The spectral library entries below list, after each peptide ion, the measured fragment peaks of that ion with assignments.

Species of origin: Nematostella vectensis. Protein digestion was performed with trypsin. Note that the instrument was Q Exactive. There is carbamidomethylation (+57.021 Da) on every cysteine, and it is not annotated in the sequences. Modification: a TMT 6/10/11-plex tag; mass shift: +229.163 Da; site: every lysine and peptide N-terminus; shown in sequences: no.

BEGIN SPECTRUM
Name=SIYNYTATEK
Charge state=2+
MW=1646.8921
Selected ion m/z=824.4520
m/z  relative abundance  label
110.071  334
136.075  449  imm(Y)
138.055  871
140.046  2937
158.135  421
164.046  390
168.065  807
175.118  578
176.159  1889
186.075  435
188.159  1144
204.086  494
230.169  9999  whole tag
248.179  765
266.078  617
289.206  676  a(1)
299.190  568
307.104  926
315.258  656
317.201  2571  b(1)
325.113  458
343.253  2551
355.194  622
369.209  1158
370.263  377
376.274  2817  y(1)
398.259  919
402.290  1410  a(2)
412.273  373  b(2)-18
428.341  523
430.285  2228  b(2)
456.337  1410
463.305  513
505.315  1042  y(2)
565.350  570  a(3)
593.349  1160  b(3)
594.331  341
606.365  1443  y(3)
661.990  403
677.400  1545  y(4)
679.393  339  a(4)
707.390  1747  b(4)
743.405  369
748.905  446
778.448  1478  y(5)
842.455  876  a(5)
870.452  1390  b(5)
941.512  1037  y(6)
947.524  345
971.500  1319  b(6)
1042.536  820  b(7)
1055.552  1066  y(7)
1189.604  408
1191.617  1197
1218.616  1409  y(8)
1254.607  339  b(9)-18
1272.616  474  b(9)
1331.689  385  y(9)
1418.725  383
1472.734  532
1489.763  1296
1490.764  3786
1496.782  404
1629.884  1135
END SPECTRUM
Reliability: 99%

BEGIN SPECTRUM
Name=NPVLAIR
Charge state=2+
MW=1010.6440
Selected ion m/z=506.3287
m/z  relative abundance  label
110.071  851
112.087  825  imm(R-17)
115.086  438
116.070  787
120.080  238
136.075  1153
156.113  844
158.092  1463  y(1)-17
169.133  637  PV-28 internal
175.118  9999  y(1)
176.159  1654
185.128  668  LA internal
188.159  969
197.128  928  PV internal
221.135  329
230.169  7475  whole tag
248.180  485
256.672  1343
288.202  465  y(2)
310.211  759  PVL internal
315.257  260
316.217  2004  a(1)
327.212  640
342.212  670  y(3)-17
343.253  402
344.212  5048  b(1)
353.253  216
359.238  399  y(3)
365.237  1345
374.720  255
376.275  326
381.248  970  PVLA internal
393.232  3982
407.175  602
441.264  665  b(2)
455.297  243  y(4)-17
472.323  571  y(4)
478.321  814
494.332  262  PVLAI internal
497.322  219  parent-18^2+
497.814  837  parent-17^2+
512.338  736  a(3)
540.332  4065  b(3)
560.304  591
567.324  292
571.390  354  y(5)
625.422  340  a(4)
651.415  464  y(6)-17
653.415  4106  b(4)
668.442  5161  y(6)
695.370  261
696.459  327  a(5)
723.366  409
724.452  4597  b(5)
765.457  327
782.401  290
782.483  1333
836.412  300
836.496  416
837.533  410  b(6)
853.434  1062
853.520  2654
854.434  2462
854.517  9628
END SPECTRUM
Reliability: 99%

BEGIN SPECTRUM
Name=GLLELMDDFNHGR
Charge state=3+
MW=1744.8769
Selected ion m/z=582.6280
m/z  relative abundance  label
102.054  1926  imm(E)
104.052  3823  imm(M)
110.070  1434  imm(H)
112.086  248  imm(R-17)
120.079  1838  imm(F)
136.074  124
169.132  375
175.117  969  y(1)
195.085  166  HG internal
197.126  133
201.067  112
215.136  185
217.134  301  LM-28 internal
219.077  138  MD-28 internal
225.095  358
230.167  586  whole tag
231.058  126  DD internal
232.137  1337  y(2)
233.609  219  y(4)-17^2+
235.105  217
242.122  287  y(4)^2+
245.129  113  LM internal
247.072  349  MD internal
252.106  287  NH internal
262.115  145  FN internal
287.188  566  b(1)
307.142  304  y(5)-17^2+
309.163  164
352.168  304  y(3)-17
362.097  263  MDD internal
364.656  176  y(6)-17^2+
369.195  1709  y(3)
372.276  793  a(2)
376.271  158
399.269  153
400.271  3073  b(2)
466.210  515  y(4)-17
483.236  1174  y(4)
485.360  385  a(3)
513.353  4250  b(3)
601.230  131
613.276  354  y(5)-17
614.399  1339  a(4)
629.222  149
630.302  2976  y(5)
641.391  343
642.394  9999  b(4)
709.470  176
727.483  547  a(5)
728.299  281  y(6)-17
745.328  2261  y(6)
754.472  138
755.476  2846  b(5)
765.351  107
842.347  244  y(7)-18
843.329  431  y(7)-17
860.353  3410  y(7)
870.338  115
886.513  161  b(6)
973.384  210  y(8)-18
991.392  2036  y(8)
1001.539  227  b(7)
1104.477  390  y(9)
1116.567  570  b(8)
END SPECTRUM
Reliability: 99%

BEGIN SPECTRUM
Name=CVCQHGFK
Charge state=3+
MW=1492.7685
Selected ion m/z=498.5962
m/z  relative abundance  label
101.071  1109  imm(Q)
110.071  9999  imm(H)
116.016  570
120.081  220  imm(F)
133.043  1554  imm(C(cam))
136.075  138
158.135  142
167.092  151
175.118  195
176.081  155
176.159  545
178.064  250
188.159  390
203.048  146
218.149  193
220.119  191
221.102  995
230.169  3906  whole tag
248.180  489
249.097  236
289.096  193  CQ internal
362.204  380  a(1)
366.214  157
370.263  146
376.274  2453  y(1)
389.167  539
390.199  1944  b(1)
398.258  156
461.273  1595  a(2)
489.267  2571  b(2)
506.293  680
523.342  1926  y(2)
558.288  1265
575.315  144
579.360  252
580.363  6518  y(3)
621.302  738  a(3)
649.297  2766  b(3)
666.324  1157
686.346  391
717.421  1915  y(4)
749.360  1230  a(4)
766.449  225
777.355  2420  b(4)
827.470  175
828.454  245  y(5)-17
837.483  722
838.413  206
838.483  1705
843.468  151
869.392  1069
886.419  1073  a(5)
897.388  289  b(5)-17
914.414  649  b(5)
929.614  190
931.510  195
931.609  1135
971.436  635  b(6)
1005.507  229  y(6)
1264.612  137
1318.618  199
1335.642  306
1335.766  262
1476.745  429
END SPECTRUM
Reliability: 99%